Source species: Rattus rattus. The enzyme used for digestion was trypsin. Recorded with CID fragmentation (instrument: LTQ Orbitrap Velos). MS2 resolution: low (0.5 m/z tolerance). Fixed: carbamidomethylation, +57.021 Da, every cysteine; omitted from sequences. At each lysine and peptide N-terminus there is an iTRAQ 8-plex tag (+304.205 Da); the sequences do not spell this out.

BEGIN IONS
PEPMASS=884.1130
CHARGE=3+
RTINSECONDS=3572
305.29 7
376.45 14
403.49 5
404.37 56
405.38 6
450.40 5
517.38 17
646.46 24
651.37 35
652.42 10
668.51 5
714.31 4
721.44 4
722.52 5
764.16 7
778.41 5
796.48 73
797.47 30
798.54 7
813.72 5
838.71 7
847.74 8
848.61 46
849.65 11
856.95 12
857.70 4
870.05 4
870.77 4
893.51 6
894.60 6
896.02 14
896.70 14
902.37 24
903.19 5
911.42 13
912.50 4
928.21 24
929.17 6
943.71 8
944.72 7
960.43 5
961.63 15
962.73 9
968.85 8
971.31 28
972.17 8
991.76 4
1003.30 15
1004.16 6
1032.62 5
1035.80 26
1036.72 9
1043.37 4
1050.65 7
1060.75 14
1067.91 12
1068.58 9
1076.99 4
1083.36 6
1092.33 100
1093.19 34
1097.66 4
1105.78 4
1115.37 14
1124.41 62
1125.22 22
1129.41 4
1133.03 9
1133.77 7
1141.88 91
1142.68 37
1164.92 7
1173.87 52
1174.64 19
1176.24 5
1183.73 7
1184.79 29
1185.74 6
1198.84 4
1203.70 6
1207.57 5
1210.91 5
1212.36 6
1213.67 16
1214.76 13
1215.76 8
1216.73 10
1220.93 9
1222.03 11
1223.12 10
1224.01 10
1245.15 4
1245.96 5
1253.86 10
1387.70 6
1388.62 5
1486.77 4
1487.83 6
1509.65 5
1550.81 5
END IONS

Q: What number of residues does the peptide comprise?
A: Length: 20 residues.

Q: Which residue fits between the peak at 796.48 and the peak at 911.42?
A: A gap of 114.94 fits aspartate (D), residue mass 115.03.

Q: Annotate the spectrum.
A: 305.29: y2-NH3 | 376.45: a1 | 404.37: b1 | 405.38: b1 isotope | 450.40: y4 | 517.38: b2 | 646.46: b3 | 651.37: y5-NH3 | 652.42: y5-NH3 isotope | 668.51: y5 | 721.44: y6-H2O | 778.41: y7-H2O | 796.48: y7 | 797.47: y7 isotope | 848.61: b5 | 849.65: b5 isotope | 870.77: b12 2+ | 902.37: y15 2+ | 911.42: y8 | 912.50: y8 isotope | 928.21: b13 2+ | 943.71: b6-H2O | 961.63: b6 | 962.73: b6 isotope | 1003.30: y17 2+ | 1050.65: y9-NH3 | 1060.75: b7 | 1067.91: y18 2+ | 1092.33: b16-H2O 2+ | 1124.41: y19 2+ | 1213.67: y10-NH3 | 1214.76: y10-NH3 isotope

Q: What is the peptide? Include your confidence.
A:
1) VLESDLVM[Oxidation]NVYRDGAW[Dioxidation]GAFR: probable, 90%

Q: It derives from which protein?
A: Fatty acid synthase (Fasn, P12785, Rattus norvegicus), residues 1489 to 1508.

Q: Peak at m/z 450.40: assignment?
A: The ion y4 gives the peak at m/z 450.40; it corresponds to the last 4 residues (GAFR), charge 1+.